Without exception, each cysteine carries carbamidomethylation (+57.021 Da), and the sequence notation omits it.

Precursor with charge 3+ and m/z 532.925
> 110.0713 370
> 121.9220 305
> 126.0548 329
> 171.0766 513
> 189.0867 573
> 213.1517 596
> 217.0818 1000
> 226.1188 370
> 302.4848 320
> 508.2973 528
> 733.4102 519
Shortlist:
- SETATSAESPQPHVR | 0.60
Annotated peaks: 110.07 (imm H) | 189.09 (a2) | 217.08 (b2) | 226.12 (internal PQ) | 508.30 (y4) | 733.41 (y6)

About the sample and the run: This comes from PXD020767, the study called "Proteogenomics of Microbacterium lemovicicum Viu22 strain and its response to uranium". Sample source (organism): Microbacterium sp. LEw-1055. Digestion of the proteins employed trypsin. Mass spectrometer: Q Exactive HF.